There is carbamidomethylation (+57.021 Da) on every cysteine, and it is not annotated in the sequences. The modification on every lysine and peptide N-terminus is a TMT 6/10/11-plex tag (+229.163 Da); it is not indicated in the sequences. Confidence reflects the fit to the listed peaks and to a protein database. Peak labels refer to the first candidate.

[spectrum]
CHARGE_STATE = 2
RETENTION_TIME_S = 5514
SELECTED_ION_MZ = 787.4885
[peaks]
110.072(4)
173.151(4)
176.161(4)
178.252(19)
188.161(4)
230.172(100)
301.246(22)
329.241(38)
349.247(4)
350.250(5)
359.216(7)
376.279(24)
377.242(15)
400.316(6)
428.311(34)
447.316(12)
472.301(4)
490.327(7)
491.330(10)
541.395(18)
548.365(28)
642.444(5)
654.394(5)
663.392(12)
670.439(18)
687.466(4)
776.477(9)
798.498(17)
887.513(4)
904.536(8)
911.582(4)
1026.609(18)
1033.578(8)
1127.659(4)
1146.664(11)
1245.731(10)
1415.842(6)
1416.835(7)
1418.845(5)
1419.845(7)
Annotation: whole tag 230.172, a1 301.246, b1 329.241, y1 376.279, a2 400.316, b2 428.311, y2 447.316, b3 541.395, y3 548.365, a4 642.444, y4 663.392, b4 670.439, y5 776.477, b5 798.498, y6-NH3 887.513, y6 904.536, b6 911.582, b7 1026.609, y7 1033.578, b8 1127.659, y8 1146.664, y9 1245.731
Candidates, best first:
  VVLEQLDTAK | 99%
Mods: only the fixed ones
Molecular formula: C65[13C]8H126N14[15N]2O21
Precursor error: +8.4 ppm
Share of listed intensity explained: 78%
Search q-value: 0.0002
Protein match: DUF881 domain-containing protein (Dhaf_0147, B8FZD2)
Location: 78-87
Taxon: Desulfitobacterium hafniense

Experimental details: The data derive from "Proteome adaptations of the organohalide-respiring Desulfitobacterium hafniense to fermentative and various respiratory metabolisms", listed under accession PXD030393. Sample from Desulfitobacterium hafniense DCB-2. Sample details: strain: DCB-2; material: cells; extract: OFF-Gel peptide fraction; fraction: 01. The digest was prepared with trypsin. MS2 spectra: HCD, acquired on Orbitrap Fusion Lumos.